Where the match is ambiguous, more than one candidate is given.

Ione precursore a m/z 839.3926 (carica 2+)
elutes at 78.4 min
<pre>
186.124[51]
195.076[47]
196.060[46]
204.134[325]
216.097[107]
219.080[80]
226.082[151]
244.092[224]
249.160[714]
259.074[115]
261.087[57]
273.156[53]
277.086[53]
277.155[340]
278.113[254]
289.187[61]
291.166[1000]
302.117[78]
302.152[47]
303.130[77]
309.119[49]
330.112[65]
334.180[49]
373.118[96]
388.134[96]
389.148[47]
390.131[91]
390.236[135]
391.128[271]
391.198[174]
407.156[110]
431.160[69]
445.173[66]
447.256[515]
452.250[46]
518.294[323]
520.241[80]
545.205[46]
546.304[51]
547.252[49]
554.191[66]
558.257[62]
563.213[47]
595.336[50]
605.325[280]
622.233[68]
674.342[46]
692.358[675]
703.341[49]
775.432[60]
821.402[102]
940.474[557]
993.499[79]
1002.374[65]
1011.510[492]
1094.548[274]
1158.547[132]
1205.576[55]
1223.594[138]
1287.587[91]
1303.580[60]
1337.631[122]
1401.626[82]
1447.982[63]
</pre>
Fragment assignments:
y_2 204.134
y_3 291.166
y_4 390.236
y_5 447.256
y_6 518.294
y_7 605.325
y_8 692.358
y_10 940.474
y_11 1011.510
y_12 1158.547
y_13 1287.587
y_14 1401.626
b_2 277.155
b_3 391.198
b_4 520.241
y_2-18 186.124
y_3-18 273.156
y_8-18 674.342
y_11-18 993.499
y_12-64 1094.548
y_13-64 1223.594
y_14-64 1337.631
a_2 249.160
SAG internal 216.097
M[+15.9949]A internal 219.080
NE-18 internal 226.082
NE internal 244.092
EM[+15.9949]-18 internal 259.074
EM[+15.9949] internal 277.086
YN internal 278.113
SSAG internal 303.130
NEM[+15.9949]-18 internal 373.118
YNE-18 internal 389.148
NEM[+15.9949] internal 391.128
YNE internal 407.156
YNEM[+15.9949] internal 554.191
Shortlist: {"IYNEM[+15.9949]ATFSSAGVSGK": "99%"}
Modified residues: oxidation on M5
Formula: C72H112N18O26S
Theoretical neutral mass: 1676.7716 Da
Share of listed intensity explained: 83%
Backbone bonds with an ion: 12 of 15
Species: Chlorobaculum tepidum
Observed mass: 1676.771 Da

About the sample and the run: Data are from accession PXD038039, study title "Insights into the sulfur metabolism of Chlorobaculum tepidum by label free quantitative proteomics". The sample was taken from Chlorobaculum tepidum TLS. The sample: material: whole cell lysate; time: 40 hours post incubation. Digestion of the proteins employed trypsin. Peptides were fragmented with HCD.